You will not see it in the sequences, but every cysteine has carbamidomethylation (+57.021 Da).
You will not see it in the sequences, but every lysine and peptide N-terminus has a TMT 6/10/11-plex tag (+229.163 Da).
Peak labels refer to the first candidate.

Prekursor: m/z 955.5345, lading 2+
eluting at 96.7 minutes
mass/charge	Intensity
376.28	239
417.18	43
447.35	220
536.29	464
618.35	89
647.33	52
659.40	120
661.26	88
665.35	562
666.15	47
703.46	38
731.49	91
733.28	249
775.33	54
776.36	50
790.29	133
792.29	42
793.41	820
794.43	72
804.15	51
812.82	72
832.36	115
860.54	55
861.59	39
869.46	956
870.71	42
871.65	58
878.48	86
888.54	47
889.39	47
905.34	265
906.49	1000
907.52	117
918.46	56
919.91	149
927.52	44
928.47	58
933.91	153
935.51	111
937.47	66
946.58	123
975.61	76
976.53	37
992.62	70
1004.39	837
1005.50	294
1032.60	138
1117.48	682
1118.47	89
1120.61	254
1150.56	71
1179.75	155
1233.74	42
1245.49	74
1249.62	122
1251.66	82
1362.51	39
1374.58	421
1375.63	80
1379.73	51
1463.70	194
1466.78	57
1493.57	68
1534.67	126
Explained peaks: 376.28 y1 +K, 447.35 y2 +A, 659.40 y4 +PD, 918.46 y7 +GTT, 975.61 y8 +G, 1032.60 y9 +G, 1179.75 y10 +F, 1379.73 y12 +SL, 1466.78 y13 +S, 790.29 y14^2 +I, 618.35 b4, 731.49 b5 +L, 878.48 b6 +F, 935.51 b7 +G, 992.62 b8 +G, 1150.56 b10 +GT, 1251.66 b11 +T, 1463.70 b13 +PD, 1534.67 b14 +A, 860.54 b6-H2O, 1233.74 b11-H2O, 703.46 a5, 946.58 prec-H2O^2, 976.53 y8 iso1
Top hit: TISSLFGGGTTPDAK (99%)
Formula: C79[13C]8H142N18[15N]2O27 | Mass error: -0.9 ppm | Share of listed intensity explained: 22% | Backbone bonds with an ion: 12 of 14 | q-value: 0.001 | Source protein: Hypoxia up-regulated protein 1 (HYOU1, Q9Y4L1) | Residues: 580-594 | Observed mass: 1909.054 Da | Specificity: one end was not made by the enzyme | Order not shown by the fragments: G9-T10, P12-D13

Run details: The sample material stems from Homo sapiens. The peptides come from proteins digested with trypsin. Instrument and fragmentation method: Orbitrap Fusion Lumos, CID. Low-resolution MS/MS; allow 0.5 m/z on fragment masses.